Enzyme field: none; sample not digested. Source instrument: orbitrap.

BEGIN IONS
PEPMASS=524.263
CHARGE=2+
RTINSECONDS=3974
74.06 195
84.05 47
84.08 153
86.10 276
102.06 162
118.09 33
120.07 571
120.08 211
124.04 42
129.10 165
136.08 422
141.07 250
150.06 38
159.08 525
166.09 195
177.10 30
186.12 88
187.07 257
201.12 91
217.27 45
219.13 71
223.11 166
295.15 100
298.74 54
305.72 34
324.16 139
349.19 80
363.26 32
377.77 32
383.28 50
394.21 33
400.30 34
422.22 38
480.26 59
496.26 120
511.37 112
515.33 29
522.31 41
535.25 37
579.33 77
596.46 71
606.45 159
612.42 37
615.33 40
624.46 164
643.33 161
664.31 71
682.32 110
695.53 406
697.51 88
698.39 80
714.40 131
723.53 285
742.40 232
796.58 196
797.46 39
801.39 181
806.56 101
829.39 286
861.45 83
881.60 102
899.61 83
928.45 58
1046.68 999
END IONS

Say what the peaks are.
120.07 y1, 219.13 y2, 698.39 y6, 861.45 y7, 187.07 b2, 535.25 b5, 682.32 b6, 829.39 b7, 928.45 b8, 102.06 y1-H2O, 201.12 y2-H2O, 422.22 y7-H2O++, 664.31 b6-H2O, 159.08 a2, 801.39 a7, 349.19 int YGK, 394.21 int FFV, 480.26 int GKFF, 496.26 int YGKF, 522.31 int KFFV, 74.06 imm. T, 84.05 imm. E-H2O, 84.08 imm. K-NH3, 120.08 imm. F, 136.08 imm. Y

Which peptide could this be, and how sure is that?
GEYGKFFVT
Estimated confidence: confident
Another precursor seems to contribute: RILKIVTGF [z=2] - 166.09 y1, 223.11 y2, 324.16 y3, 383.28 b3, 511.37 b4, 624.46 b5, 723.53 b6, 881.60 b8